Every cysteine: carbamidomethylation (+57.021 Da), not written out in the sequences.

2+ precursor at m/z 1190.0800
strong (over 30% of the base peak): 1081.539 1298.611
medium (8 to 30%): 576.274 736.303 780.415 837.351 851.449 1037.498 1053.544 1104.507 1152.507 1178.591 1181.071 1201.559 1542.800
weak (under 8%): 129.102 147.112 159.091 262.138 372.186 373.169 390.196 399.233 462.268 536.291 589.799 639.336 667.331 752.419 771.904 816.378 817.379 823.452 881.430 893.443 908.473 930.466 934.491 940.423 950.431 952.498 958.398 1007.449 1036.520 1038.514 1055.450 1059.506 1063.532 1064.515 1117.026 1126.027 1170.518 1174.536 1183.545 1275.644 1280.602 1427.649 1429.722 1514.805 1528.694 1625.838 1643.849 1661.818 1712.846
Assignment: RELHMLATEPPPGITCWQDK
Confidence: very high
Chemical formula: C104H163N29O31S2; Calculated monoisotopic mass: 2378.1511 Da; Error: -2.4 ppm; Share of listed intensity explained: 87%; Cleavages seen: 17 of 19; Taxon: Homo sapiens; Order taken from the database: R1-L3
Fragment annotation:
y_1	147.112
y_2	262.138
y_3	390.196
y_4	576.274
y_5	736.303
y_6	837.351
y_7	950.431
y_8	1007.449
y_9	1104.507
y_10	1201.559
y_11	1298.611
y_12	1427.649
y_13	1528.694
b_3	399.233
b_4	536.291
b_5	667.331
b_6	780.415
b_7	851.449
b_8	952.498
b_9	1081.539
b_10	1178.591
b_10++	589.799
b_11	1275.644
b_13	1429.722
b_14	1542.800
b_14++	771.904
b_15	1643.849
b_18++	1059.506
b_19++	1117.026
y_1-H2O	129.102
y_3-H2O	372.186
y_3-NH3	373.169
y_10-H2O	1183.545
y_11-H2O	1280.602
b_8-H2O	934.491
b_9-H2O	1063.532
b_9-NH3	1064.515
b_15-H2O	1625.838
b_16-H2O++	893.443
a_5	639.336
a_6	752.419
a_7	823.452
a_9	1053.544
a_14	1514.805
prec-H2O++	1181.071
int PPPGI	462.268
imm W	159.091

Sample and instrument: This sample is of Homo sapiens origin. Sample conditions: strain: HEK293; material: cells; extract: total proteome; method: SILAC labelling; fraction: 10. The peptides result from digestion with trypsin. Precursors were fragmented using HCD.